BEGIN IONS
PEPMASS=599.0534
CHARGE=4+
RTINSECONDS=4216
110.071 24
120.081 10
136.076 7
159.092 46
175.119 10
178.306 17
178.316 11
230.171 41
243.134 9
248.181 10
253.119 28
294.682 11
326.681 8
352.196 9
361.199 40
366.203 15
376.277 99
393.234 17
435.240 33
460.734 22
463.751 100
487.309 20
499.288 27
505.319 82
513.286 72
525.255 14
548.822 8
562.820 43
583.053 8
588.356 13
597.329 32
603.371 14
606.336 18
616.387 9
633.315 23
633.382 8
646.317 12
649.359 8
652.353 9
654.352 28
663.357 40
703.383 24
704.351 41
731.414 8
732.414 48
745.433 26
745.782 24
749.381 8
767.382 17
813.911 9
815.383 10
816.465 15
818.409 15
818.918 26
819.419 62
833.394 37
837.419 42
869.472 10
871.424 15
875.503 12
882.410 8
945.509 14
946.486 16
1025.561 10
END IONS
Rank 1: [+229.1629]-YPIEHGVVSNWDDM[+15.9949]EK[+229.1629] 0.99
Molecular formula: C101[13C]8H163N23[15N]2O33S
Calculated monoisotopic mass: 2392.1775 Da
Backbone bonds with an ion: 14 of 15
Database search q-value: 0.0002
Observed mass: 2392.184 Da
Fragment matches: Imm-H = 110.071 | Imm-Y = 136.076 | Imm-W = 159.092 | cleaved tag = 230.171 | int. IE = 243.134 | y3-CH4SO 2+ = 294.682 | y3 2+ = 326.681 | y1 = 376.277 | b1 = 393.234 | b5 2+ = 435.240 | b6 2+ = 463.751 | y2-H2O = 487.309 | y2 = 505.319 | b7 2+ = 513.286 | b8 2+ = 562.820 | precursor-CH4SO 4+ = 583.053 | y3-CH4SO = 588.356 | b9-H2O 2+ = 597.329 | b3 = 603.371 | b9 2+ = 606.336 | y3 = 652.353 | b10-H2O 2+ = 654.352 | b10 2+ = 663.357 | y4-CH4SO = 703.383 | b4 = 732.414 | y4 = 767.382 | b12 2+ = 813.911 | y5-CH4SO = 818.409 | b5 = 869.472 | b13 2+ = 871.424 | y5 = 882.410 | b7 = 1025.561

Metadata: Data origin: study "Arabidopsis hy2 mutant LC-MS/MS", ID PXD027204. Organism(s): Arabidopsis thaliana. Experimental condition: strain: Col-4; material: seedlings; genotype: wild type; medium: half-strength Murashige and Skoog, 1% sucrose, agar; fraction: 5. Digestion was done with trypsin. Spectra were acquired by HCD fragmentation; the instrument was Orbitrap Fusion Lumos.